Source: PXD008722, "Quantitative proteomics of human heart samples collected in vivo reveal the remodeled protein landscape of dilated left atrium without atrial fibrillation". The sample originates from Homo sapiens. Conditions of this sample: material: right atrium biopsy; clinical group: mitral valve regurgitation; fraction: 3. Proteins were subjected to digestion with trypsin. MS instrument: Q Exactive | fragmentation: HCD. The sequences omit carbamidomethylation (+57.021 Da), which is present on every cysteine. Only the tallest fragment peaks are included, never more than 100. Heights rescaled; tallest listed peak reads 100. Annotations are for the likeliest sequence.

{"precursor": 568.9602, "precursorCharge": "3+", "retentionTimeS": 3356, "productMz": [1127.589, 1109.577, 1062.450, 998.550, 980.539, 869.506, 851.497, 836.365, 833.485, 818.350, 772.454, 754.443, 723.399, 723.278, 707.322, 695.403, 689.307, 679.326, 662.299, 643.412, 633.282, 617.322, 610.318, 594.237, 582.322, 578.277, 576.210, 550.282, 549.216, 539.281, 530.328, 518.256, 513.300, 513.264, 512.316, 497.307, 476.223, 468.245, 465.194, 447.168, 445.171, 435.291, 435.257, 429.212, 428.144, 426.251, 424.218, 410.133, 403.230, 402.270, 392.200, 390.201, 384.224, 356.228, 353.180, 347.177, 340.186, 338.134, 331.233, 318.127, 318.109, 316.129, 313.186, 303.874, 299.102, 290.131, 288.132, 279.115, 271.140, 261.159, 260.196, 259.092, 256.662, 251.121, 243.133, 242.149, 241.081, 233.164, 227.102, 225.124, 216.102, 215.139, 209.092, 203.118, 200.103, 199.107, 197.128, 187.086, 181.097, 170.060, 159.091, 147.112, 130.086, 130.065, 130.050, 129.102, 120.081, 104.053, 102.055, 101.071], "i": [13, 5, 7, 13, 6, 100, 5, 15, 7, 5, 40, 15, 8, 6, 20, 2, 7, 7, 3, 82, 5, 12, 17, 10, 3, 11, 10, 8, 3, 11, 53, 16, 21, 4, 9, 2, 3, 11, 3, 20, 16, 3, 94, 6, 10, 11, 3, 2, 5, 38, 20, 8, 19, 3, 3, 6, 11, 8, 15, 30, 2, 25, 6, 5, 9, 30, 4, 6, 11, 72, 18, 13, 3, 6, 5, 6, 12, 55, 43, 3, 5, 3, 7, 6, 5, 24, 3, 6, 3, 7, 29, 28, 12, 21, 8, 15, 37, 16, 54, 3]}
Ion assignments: y1 147.112, y2 260.196, y3 331.233, y4 402.270, y5 530.328, y6 643.412, y7 772.454, y8 869.506, y8++ 435.257, y9 998.550, y10 1127.589, b2 261.159, b3 392.200, b4 578.277, b5 707.322, b6 836.365, b8 1062.450, y1-H2O 129.102, y1-NH3 130.086, y5-NH3 513.300, y7-H2O 754.443, y8-H2O 851.497, y8-H2O++ 426.251, y9-H2O 980.539, y10-H2O 1109.577, b5-H2O 689.307, b6-H2O 818.350, a2 233.164, a4 550.282, a5 679.326, internal EP-CO 199.107, internal QA 200.103, internal EP-H2O 209.092, internal EI-CO 215.139, internal EI-H2O 225.124, internal EP 227.102, internal EE-H2O 241.081, internal IQ 242.149, internal EI 243.133, internal FM-CO 251.121, internal EE 259.092, internal QAA 271.140, internal FM 279.115, internal WE-CO 288.132, internal MW-CO 290.131, internal IQA 313.186, internal WE 316.129, internal MW 318.127, internal PEI 340.186, internal IQAA 384.224, internal WEE 445.171, internal MWE 447.168, internal FMW 465.194, internal PEIQ 468.245, internal PEIQA 539.281, internal MWEE 576.210, internal FMWE 594.237, internal PEIQAA 610.318, immonium Q 101.071, immonium E 102.055, immonium M 104.053, immonium F 120.081, immonium W 159.091
First choice: LFMWEEPEIQAALK (almost certain)
Modifications: none
Chemical formula: C80H121N17O22S
Precursor mass error: -0.3 ppm
Share of listed intensity explained: 86%
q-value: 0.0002
Source protein: C->U-editing enzyme APOBEC-2 (APOBEC2, Q9Y235)
Residues: 154-167
Species: Homo sapiens
Precursor neutral mass: 1703.859 Da
Stretches of unproven order: L1-F2